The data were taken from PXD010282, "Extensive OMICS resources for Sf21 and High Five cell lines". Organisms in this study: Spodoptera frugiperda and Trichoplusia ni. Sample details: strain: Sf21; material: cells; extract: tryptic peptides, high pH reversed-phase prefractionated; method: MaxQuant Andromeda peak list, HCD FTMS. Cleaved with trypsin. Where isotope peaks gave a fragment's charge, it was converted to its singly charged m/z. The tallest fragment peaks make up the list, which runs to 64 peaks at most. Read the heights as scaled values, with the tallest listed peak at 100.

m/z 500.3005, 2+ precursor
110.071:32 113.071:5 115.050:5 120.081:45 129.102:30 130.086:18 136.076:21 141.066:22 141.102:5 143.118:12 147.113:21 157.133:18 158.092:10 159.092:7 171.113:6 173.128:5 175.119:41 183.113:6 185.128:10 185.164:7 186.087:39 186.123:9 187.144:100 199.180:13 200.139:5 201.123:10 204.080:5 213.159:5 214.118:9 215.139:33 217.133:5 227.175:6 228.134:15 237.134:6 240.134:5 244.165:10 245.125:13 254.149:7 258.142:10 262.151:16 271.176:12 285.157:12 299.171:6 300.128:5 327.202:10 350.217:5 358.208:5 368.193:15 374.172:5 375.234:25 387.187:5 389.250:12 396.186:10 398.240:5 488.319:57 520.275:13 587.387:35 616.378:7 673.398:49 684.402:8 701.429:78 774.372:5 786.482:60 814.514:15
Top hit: GGALNVLLSR (very high)
Modifications: none
Chemical formula: C43H78N14O13
Theoretical neutral mass: 998.5873 Da
Error: -0.8 ppm
Explained intensity: 35%
Bonds covered: 8 of 9
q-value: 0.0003
Precursor neutral mass: 998.586 Da
Residues whose order the peaks leave open: none
Peak assignments: 175.119: y1, 262.151: y2, 375.234: y3, 488.319: y4, 587.387: y5, 701.429: y6, 814.514: y7, 115.050: b2, 186.087: b3, 299.171: b4, 245.125: y2-NH3, 358.208: y3-NH3, 684.402: y6-NH3, 396.186: b5-NH3, 158.092: a3, 271.176: a4, 327.202: int. LNV, 398.240: int. ALNV